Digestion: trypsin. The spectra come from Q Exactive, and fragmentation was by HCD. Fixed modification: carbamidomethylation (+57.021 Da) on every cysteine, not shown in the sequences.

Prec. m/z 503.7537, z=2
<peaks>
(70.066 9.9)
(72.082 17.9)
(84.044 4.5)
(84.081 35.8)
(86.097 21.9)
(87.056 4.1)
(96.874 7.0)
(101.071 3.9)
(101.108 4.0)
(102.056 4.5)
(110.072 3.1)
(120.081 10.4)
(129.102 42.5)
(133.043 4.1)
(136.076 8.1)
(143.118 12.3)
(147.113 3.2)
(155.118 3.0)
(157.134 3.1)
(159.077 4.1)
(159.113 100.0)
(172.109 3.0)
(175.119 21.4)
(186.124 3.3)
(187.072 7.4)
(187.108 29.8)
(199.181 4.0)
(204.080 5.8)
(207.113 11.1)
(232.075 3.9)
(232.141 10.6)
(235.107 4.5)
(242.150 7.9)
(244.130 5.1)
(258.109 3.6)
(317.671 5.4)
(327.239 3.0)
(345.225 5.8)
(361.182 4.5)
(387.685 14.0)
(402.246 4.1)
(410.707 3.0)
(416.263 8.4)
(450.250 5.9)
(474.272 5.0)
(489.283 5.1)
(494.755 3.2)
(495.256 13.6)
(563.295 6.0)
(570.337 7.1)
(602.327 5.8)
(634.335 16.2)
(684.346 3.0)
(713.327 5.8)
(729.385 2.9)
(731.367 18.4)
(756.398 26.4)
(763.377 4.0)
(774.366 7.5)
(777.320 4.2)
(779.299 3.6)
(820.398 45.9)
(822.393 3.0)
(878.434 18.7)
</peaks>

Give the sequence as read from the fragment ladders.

Precursor at m/z 503.7537 and 2+, hence neutral mass 1005.493 Da.

y fragments, read from the C-terminus, starting with one water and one proton (19.018):
y1 175.119: +156.101 = R
y2 232.141: +57.022 = G
y3 345.225: +113.084 = L/I
y4 416.263: +71.038 = A
y5 563.295: +147.032 = M(+15.99)
y6 634.335: +71.040 = A
y7 763.377: +129.042 = E
y8 820.398: +57.021 = G
From the final y ion to the full peptide (MH+): 186.10 = possibly S + V

b ions, from the N-terminus, starting at a proton (1.007):
b2 187.108: +186.101 = possibly S + V
b3 244.130: +57.022 = G

So far the sequence reads [186.101 Da]GEAM(+15.99)ALGR, with masses in place of the unread parts. I and L are not distinguished.

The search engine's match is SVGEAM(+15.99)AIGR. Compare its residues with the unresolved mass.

SV weighs 186.100, for the gap of 186.101.
The peptide's calculated mass is 1005.491 Da.

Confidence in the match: 99%
Explained peaks:
175.119: y1 +R
232.141: y2 +G
345.225: y3 +I
416.263: y4 +A
563.295: y5 +M(+15.99)
634.335: y6 +A
317.671: y6^2+
763.377: y7 +E
820.398: y8 +G
410.707: y8^2+
187.108: b2 +SV
244.130: b3 +G
570.337: y6-64
756.398: y8-64
159.113: a2
159.077: internal-GE-28
187.072: internal-GE
242.150: internal-AIG
258.109: internal-GEA
72.082: imm(V)
84.044: imm(E-18)
86.097: imm(L/I)
102.056: imm(E)